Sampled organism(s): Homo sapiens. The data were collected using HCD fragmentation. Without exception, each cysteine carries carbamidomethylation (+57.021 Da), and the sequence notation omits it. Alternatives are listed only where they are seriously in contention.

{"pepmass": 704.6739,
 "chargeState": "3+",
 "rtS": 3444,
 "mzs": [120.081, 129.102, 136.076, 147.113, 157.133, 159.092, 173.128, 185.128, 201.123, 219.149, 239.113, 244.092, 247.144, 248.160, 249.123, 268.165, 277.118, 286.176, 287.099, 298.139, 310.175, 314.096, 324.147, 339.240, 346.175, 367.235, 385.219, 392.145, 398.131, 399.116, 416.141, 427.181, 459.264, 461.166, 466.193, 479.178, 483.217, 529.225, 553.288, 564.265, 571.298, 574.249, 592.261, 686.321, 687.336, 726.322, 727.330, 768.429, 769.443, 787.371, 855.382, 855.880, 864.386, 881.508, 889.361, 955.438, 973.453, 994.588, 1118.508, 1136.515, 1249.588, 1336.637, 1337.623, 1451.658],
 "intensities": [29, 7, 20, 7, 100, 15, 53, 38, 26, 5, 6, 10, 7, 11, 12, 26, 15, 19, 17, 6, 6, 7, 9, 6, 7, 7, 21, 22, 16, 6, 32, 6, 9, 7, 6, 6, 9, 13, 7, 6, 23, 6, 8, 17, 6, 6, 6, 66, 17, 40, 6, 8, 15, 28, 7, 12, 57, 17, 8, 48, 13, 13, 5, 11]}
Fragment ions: y1+ +K = 147.113, y2+ +T = 248.160, y3+ +H = 385.219, y4+ +W = 571.298, y5+ +D = 686.321, y6+ +T = 787.371, y7+ +W = 973.453, y8+ +Y = 1136.515, y9+ +L = 1249.588, y10+ +S = 1336.637, y11+ +D = 1451.658, y13++ +FE = 864.386, b2+ +AI = 185.128, b3+ +T = 286.176, y1-H2O+ = 129.102, y4-H2O+ = 553.288, y7-H2O+ = 955.438, y8-H2O+ = 1118.508, y13-H2O++ = 855.382, y13-NH3++ = 855.880, b3-H2O+ = 268.165, b4-H2O+ = 367.235, a2+ = 157.133, internal-TV-CO = 173.128, internal-TV = 201.123, internal-VF-CO = 219.149, internal-HT = 239.113, internal-VF = 247.144, internal-FE-CO = 249.123, internal-FE = 277.118, internal-WH = 324.147, internal-FED = 392.145, internal-FEDS = 479.178, imm(F) = 120.081, imm(Y) = 136.076, imm(W) = 159.092
Sequence: AITVFEDSLYWTDWHTK
Match confidence: very strong
Modified residues: none; Molecular formula: C100H138N22O29; Precursor mass error: -0.1 ppm; Matched intensity: 69%; Cleavages seen: 14 of 16; Protein: Low-density lipoprotein receptor-related protein 4 (LRP4, O75096)